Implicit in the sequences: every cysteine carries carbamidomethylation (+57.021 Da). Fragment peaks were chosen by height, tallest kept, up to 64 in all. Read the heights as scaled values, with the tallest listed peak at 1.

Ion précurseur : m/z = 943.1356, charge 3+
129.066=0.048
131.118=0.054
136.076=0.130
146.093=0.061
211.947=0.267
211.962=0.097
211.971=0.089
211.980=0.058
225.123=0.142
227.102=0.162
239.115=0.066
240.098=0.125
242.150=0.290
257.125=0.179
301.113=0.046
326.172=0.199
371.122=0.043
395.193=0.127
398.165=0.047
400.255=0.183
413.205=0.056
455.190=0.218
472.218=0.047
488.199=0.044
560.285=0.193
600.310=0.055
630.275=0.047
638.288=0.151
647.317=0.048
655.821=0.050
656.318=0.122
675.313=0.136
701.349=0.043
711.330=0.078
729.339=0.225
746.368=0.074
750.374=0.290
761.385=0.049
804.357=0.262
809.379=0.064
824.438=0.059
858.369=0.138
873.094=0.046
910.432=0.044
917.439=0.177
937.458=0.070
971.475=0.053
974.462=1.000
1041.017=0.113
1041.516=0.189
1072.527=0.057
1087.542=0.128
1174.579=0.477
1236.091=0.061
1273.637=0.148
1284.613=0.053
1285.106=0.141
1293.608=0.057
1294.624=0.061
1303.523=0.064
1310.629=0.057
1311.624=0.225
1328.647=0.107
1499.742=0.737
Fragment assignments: {"400.255": "y4", "560.285": "y5 +C", "675.313": "y6 +D", "804.357": "y7 +E", "917.439": "y8 +L", "974.462": "y9 +G", "1087.542": "y10 +L", "1174.579": "y11 +S", "1273.637": "y12 +V", "1499.742": "y14 +PE", "750.374": "y14^2", "129.066": "b2 +AG", "227.102": "PE internal", "242.150": "LQ internal", "301.113": "QGD internal", "326.172": "PEV internal", "413.205": "PEVS internal"}
Possible sequences: {"AGSGAKLQGDSEVKPEVSLGLEDCPGVK": "fairly confident, 90%"}
PTMs: only the fixed ones | Formula: C119H199N33O44S | Matched intensity: 51% | Bonds covered: 11 of 27 | Protein: Armadillo repeat-containing X-linked protein 1 (ARMCX1, Q9P291)

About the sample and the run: The biological source of the sample is Homo sapiens. Conditions of this sample: strain: U2OS; material: cells; method: Q Exactive HF. For these spectra the fragmentation method was HCD.